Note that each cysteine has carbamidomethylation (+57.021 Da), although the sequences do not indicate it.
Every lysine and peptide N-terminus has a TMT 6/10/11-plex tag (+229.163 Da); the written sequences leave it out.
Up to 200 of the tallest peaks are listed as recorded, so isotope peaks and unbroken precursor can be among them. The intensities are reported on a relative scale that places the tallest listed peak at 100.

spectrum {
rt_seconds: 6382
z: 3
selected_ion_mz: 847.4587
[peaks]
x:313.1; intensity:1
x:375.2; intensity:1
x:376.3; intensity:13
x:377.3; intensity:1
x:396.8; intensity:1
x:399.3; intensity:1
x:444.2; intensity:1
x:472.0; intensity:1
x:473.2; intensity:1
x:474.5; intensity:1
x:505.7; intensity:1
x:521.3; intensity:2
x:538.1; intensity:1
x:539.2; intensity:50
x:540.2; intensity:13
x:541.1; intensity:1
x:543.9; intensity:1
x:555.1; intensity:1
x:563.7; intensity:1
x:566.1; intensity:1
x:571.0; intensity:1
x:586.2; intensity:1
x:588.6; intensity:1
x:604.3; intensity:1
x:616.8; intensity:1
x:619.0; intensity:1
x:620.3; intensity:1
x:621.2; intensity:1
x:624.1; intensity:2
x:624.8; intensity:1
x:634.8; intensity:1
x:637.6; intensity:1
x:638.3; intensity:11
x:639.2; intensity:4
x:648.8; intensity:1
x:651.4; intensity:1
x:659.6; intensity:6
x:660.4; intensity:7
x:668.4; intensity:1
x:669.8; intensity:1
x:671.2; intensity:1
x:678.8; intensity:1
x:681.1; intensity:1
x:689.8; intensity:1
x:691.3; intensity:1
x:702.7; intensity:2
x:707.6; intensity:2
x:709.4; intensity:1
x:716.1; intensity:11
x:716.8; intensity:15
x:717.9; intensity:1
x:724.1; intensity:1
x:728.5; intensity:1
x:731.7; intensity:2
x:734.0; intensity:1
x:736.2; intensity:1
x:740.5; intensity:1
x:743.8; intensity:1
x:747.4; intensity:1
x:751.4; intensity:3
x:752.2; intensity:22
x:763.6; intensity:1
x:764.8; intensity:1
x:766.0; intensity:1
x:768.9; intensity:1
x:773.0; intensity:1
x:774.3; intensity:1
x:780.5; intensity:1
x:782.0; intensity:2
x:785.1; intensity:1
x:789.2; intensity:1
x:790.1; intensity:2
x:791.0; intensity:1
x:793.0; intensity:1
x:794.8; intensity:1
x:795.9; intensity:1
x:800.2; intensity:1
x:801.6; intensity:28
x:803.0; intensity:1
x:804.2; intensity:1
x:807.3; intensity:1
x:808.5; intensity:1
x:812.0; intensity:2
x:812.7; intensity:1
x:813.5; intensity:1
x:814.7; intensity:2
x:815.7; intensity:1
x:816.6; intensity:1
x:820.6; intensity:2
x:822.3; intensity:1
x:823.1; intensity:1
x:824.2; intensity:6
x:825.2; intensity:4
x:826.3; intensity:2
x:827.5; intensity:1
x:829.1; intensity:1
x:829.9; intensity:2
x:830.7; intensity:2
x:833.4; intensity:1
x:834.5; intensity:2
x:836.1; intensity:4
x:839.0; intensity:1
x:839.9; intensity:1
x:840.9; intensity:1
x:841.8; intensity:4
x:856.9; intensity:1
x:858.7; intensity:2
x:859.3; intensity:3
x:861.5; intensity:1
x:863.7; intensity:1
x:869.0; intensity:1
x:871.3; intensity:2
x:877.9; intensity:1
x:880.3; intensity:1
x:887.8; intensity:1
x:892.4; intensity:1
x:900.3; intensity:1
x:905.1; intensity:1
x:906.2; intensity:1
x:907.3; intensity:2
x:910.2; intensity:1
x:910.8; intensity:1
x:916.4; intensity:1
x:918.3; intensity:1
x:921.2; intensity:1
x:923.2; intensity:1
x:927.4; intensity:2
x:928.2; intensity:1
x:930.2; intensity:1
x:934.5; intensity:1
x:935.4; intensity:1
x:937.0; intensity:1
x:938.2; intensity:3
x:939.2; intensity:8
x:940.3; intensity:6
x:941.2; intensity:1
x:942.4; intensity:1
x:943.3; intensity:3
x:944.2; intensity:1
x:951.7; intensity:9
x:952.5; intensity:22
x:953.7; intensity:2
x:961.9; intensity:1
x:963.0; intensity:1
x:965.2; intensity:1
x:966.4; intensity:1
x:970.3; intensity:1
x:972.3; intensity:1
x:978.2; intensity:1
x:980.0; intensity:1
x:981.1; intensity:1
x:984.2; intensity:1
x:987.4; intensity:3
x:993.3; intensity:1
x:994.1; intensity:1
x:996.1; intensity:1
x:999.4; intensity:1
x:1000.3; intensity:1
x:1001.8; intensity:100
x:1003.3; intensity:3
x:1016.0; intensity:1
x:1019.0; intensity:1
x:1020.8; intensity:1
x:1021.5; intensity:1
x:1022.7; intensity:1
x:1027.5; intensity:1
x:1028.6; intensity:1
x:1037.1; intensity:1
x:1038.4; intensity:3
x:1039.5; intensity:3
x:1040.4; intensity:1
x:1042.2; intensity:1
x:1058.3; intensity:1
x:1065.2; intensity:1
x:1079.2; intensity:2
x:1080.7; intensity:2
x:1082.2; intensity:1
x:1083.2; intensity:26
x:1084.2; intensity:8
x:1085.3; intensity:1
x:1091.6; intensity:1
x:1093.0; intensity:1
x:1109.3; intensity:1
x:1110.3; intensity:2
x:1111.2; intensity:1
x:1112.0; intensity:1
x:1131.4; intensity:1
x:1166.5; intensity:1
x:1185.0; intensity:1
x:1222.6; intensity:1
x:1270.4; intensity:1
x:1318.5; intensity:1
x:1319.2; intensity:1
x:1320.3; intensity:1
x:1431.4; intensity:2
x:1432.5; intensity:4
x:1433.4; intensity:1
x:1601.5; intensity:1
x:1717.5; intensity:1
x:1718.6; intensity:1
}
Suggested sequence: MIDNVYNPAAIAVDWVYK
Probability: 0.99
Mass error: -0.3 ppm | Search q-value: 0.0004 | Observed mass: 2539.354 Da
Fragment ions: 376.3 is y1 | 539.2 is y2 | 638.3 is y3 | 824.2 is y4 | 939.2 is y5 | 1038.4 is y6 | 624.1 is b9²⁺ | 659.6 is b10²⁺ | 716.8 is b11²⁺ | 752.2 is b12²⁺ | 801.6 is b13²⁺ | 951.7 is b15²⁺ | 1001.8 is b16²⁺ | 1083.2 is b17²⁺ | 377.3 is y1+i | 540.2 is y2+i | 639.2 is y3+i | 825.2 is y4+i | 940.3 is y5+i

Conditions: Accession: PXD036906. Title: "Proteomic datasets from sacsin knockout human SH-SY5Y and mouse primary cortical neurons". Species of origin: Mus musculus. Proteolytic enzyme: trypsin. Fragmentation was done with CID. Fragment masses are of low resolution, good to about 0.5 m/z.